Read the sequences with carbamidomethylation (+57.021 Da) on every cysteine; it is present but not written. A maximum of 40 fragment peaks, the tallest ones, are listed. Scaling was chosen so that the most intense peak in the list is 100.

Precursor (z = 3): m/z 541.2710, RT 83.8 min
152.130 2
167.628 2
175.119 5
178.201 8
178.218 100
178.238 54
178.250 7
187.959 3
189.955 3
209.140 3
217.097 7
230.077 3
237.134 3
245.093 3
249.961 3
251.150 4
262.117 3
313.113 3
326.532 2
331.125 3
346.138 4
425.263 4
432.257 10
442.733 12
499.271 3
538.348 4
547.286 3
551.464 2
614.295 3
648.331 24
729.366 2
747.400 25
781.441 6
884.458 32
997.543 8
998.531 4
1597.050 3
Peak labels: y1 175.119, y4 432.257, y5 547.286, y6 648.331, y7 747.400, y8 884.458, y8++ 442.733, y9 997.543, y9++ 499.271, b2 262.117, b2-NH3 245.093, NDT-H2O internal 313.113, NDT internal 331.125
Top hit: FNDTFIHVTDLSGR
Match probability: 99%
Alternatives: none
Calculated monoisotopic mass: 1620.7896 Da
Share of listed intensity explained: 36%
Cleavages seen: 8 of 13
Cleavage: one end was not made by the enzyme

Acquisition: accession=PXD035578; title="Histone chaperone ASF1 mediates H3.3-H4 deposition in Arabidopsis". The sample was sourced from Arabidopsis thaliana. Experimental condition: strain: Col-0; method: IP-MS, 140 min gradient, Orbitrap. Digestion protease: trypsin. Fragmentation: HCD.